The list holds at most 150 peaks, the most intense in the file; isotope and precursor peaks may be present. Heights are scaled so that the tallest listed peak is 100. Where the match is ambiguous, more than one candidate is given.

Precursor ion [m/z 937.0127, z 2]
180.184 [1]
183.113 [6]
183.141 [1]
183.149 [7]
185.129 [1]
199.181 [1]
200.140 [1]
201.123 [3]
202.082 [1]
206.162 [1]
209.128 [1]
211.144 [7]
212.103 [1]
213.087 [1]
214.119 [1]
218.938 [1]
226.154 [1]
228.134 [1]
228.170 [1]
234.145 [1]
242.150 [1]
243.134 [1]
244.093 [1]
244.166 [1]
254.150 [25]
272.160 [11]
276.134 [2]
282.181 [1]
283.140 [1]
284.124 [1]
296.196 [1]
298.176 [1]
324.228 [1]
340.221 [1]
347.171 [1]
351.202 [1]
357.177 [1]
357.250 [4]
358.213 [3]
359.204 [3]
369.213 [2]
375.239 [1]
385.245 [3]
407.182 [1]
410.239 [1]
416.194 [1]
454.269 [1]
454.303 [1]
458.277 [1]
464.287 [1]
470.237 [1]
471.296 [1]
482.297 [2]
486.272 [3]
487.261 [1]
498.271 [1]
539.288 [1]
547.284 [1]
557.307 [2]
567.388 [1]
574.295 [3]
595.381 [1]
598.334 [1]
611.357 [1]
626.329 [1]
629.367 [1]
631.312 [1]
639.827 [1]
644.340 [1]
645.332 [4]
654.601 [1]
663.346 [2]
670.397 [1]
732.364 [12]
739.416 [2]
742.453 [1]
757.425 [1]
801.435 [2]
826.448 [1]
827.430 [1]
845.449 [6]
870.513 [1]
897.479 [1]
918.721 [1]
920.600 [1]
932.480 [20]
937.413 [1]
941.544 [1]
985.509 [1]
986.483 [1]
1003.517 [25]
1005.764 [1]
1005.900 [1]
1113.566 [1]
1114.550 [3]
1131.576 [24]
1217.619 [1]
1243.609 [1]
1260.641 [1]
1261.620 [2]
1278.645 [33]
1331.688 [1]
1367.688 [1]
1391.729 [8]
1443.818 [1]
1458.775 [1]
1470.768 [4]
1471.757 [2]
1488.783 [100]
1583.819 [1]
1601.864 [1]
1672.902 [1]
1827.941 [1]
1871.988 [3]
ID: LSALPIFQASLSASQSPR [99%]
Mods: none
Elemental formula: C83H137N23O26
Mass error: +0.2 ppm
Bond coverage: 15 of 17
From protein: Nucleoporin NUP82 (NUP82, P40368)
Protein positions: 7-24
Protein's organism: Saccharomyces cerevisiae
Measured neutral mass: 1872.011 Da
Order not fixed by the main ion series: L1-S2, P17-R18
Peak assignments:
183.113 → b2-H2O
183.149 → LP-CO internal
185.129 → AL internal
201.123 → b2
211.144 → LP internal
244.166 → a3
254.150 → b3-H2O
272.160 → b3
276.134 → FQ internal
282.181 → ALP internal
324.228 → LPI internal
347.171 → FQA internal
357.250 → a4
358.213 → PIF internal
359.204 → y3
369.213 → SALP internal
385.245 → b4
454.303 → a5
464.287 → b5-H2O
470.237 → y4-NH3
471.296 → LPIF internal
482.297 → b5
486.272 → PIFQ internal
487.261 → y4
557.307 → PIFQA internal
567.388 → a6
574.295 → y5
595.381 → b6
631.312 → y12-NH3++
639.827 → y12++
644.340 → PIFQAS internal
645.332 → y6
732.364 → y7
742.453 → b7
801.435 → y15++
827.430 → y8-H2O
845.449 → y8
870.513 → b8
932.480 → y9
941.544 → b9
985.509 → y10-H2O
986.483 → y10-NH3
1003.517 → y10
1113.566 → y11-H2O
1114.550 → y11-NH3
1131.576 → y11
1260.641 → y12-H2O
1261.620 → y12-NH3
1278.645 → y12
1391.729 → y13
1470.768 → y14-H2O
1488.783 → y14
1601.864 → b16
1672.902 → y16

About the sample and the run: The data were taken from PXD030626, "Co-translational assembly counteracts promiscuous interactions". In terms of species, the sample is from Saccharomyces cerevisiae. Conditions of this sample: material: affinity pull-down eluate. Proteins were proteolysed with trypsin. Tandem mass spectra were obtained on Orbitrap Fusion Lumos. The peak lists were processed by MaxQuant, which moves fragments of known charge to their 1+ m/z.